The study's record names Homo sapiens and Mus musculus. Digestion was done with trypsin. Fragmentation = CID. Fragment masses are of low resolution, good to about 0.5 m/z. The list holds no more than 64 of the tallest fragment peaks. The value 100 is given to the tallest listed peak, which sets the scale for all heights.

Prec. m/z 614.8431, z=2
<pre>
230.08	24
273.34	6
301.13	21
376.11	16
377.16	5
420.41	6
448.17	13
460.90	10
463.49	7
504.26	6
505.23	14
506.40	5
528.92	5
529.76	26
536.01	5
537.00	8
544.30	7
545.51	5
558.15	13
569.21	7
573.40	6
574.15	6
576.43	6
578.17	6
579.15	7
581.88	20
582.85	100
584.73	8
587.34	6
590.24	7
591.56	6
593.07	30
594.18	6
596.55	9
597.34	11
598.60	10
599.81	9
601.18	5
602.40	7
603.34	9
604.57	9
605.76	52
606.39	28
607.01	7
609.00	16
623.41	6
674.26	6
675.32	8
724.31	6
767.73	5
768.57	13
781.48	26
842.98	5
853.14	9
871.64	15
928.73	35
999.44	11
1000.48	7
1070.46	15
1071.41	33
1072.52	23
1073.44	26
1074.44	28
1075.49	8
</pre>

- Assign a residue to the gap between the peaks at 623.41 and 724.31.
  gap=100.90; residue=threonine (T); residue mass=101.05

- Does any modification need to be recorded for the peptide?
  Yes. Modification(s): a TMT 6/10/11-plex tag on the N-terminus, carbamidomethylation on C5 and a TMT 6/10/11-plex tag on K7.

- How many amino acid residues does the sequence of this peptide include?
  Residues: 7.

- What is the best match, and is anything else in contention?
  (+229.16)-AFGTC(+57.02)SK(+229.16) (very high, 99%)

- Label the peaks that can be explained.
  a1+ 273.34, b1+ 301.13, y1+ 376.11, y1+ iso1 377.16, a2+ 420.41, b2+ 448.17, b3+ 505.23, b3+ iso1 506.40, p-H2O++ 605.76, y3+ 623.41, y4+ 724.31, y5+ 781.48, b6+ 853.14, y6+ 928.73

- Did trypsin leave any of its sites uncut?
  Zero missed sites.

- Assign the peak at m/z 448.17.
  The identity of the m/z 448.17 peak is b2+: the first 2 residues (AF), charge 1+.